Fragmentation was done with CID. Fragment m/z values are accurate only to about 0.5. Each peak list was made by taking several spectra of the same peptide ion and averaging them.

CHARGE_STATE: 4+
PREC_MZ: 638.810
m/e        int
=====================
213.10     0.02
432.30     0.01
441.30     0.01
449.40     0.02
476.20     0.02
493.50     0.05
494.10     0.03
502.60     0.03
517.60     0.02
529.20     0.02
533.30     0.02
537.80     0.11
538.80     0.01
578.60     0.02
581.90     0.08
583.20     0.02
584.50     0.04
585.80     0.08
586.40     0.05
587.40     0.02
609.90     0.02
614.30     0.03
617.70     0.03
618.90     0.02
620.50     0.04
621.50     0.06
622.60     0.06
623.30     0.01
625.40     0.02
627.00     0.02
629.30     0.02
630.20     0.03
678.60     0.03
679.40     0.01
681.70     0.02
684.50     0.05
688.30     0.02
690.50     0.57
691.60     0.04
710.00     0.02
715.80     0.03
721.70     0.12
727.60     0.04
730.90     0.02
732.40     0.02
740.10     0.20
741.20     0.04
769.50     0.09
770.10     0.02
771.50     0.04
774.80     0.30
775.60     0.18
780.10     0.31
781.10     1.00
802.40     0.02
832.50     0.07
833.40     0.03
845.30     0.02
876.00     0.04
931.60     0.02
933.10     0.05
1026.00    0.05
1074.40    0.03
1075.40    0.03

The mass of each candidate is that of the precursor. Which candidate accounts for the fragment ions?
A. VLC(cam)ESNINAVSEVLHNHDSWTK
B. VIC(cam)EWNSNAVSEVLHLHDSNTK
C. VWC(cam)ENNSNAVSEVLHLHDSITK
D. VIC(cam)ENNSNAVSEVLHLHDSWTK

The answer is B, VIC(cam)EWNSNAVSEVLHLHDSNTK.

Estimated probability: 99%
Marked peaks: 213.10 (b2); 537.80 (b9 2+); 688.30 (b5); 690.50 (y12 2+); 721.70 (y19-H2O 3+ or y19-NH3 3+); 740.10 (y13 2+); 769.50 (b20 3+); 781.10 (y20 3+); 802.40 (b6); 832.50 (y15 2+); 876.00 (y16 2+); 933.10 (y17 2+); 1026.00 (y18 2+); 1074.40 (b9); 1075.40 (b9 M+1)